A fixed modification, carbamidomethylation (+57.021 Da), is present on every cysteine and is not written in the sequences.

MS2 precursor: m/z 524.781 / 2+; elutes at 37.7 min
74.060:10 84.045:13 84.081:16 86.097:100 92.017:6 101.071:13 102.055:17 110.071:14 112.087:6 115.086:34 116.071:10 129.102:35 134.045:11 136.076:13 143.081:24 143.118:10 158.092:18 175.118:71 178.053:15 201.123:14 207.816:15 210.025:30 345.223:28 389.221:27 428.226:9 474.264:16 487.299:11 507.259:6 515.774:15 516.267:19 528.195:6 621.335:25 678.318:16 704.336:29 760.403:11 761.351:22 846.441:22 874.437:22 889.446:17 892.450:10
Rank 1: AAERFEGLR
Confidence: high
Theoretical neutral mass: 1047.5461 Da
Share of listed intensity explained: 68%
Protein match: 27-O-demethylrifamycin SV methyltransferase (RAM_03320, G0FUS0)
Organism: Amycolatopsis mediterranei
Precursor neutral mass: 1047.547 Da
Order not fixed by the main ion series: none
What each peak is: 84.045: Imm-E-H2O | 86.097: Imm-L/I | 102.055: Imm-E | 112.087: Imm-R-NH3 | 115.086: a2 | 143.081: b2 | 158.092: y1-NH3 | 175.118: y1 | 345.223: y3 | 389.221: y6++ | 428.226: b4 | 474.264: y4 | 515.774: precursor-H2O++ | 516.267: precursor-NH3++ | 621.335: y5 | 704.336: b6 | 760.403: y6-NH3 | 761.351: b7 | 846.441: a8 | 874.437: b8 | 889.446: y7-NH3

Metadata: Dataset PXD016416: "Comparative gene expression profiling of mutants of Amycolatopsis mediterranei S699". The sample comes from Amycolatopsis mediterranei S699. Protein cleavage by trypsin. Instrument: Q Exactive.